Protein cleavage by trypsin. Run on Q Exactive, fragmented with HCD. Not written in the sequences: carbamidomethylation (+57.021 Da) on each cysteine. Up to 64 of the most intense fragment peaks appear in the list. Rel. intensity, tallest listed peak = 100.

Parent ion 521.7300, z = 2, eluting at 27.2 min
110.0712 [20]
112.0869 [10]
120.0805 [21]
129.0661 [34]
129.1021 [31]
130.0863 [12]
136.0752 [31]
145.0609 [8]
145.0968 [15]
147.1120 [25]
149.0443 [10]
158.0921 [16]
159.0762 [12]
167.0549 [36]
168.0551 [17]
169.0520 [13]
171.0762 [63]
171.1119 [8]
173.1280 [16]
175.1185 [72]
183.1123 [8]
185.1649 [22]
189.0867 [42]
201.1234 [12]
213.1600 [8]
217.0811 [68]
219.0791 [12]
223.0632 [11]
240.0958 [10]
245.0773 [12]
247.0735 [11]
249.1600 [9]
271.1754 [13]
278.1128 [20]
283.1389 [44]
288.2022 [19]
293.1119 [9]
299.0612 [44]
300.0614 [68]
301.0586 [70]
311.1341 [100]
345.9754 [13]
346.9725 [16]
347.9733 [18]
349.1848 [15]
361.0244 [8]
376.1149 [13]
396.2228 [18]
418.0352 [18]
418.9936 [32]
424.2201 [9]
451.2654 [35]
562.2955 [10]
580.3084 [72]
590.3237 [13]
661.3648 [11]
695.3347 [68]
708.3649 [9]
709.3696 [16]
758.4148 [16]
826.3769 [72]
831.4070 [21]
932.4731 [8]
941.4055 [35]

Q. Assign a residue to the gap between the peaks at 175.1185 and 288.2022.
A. The residue matching the gap of 113.0837 is leucine or isoleucine (L/I), residue mass 113.0841.

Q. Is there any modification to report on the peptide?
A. None to report.

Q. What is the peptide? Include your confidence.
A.
1. TDMDEYIR (prob. 99%)

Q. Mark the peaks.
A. 112.0869: R-NH3 immonium, 136.0752: Y immonium, 158.0921: y1-NH3, 175.1185: y1, 189.0867: a2, 217.0811: b2, 271.1754: y2-NH3, 288.2022: y2, 376.1149: internal MDE, 451.2654: y3, 562.2955: y4-H2O, 580.3084: y4, 695.3347: y5, 826.3769: y6, 941.4055: y7

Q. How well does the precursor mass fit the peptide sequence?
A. Theory gives m/z 521.7291; the error is then +1.7 ppm.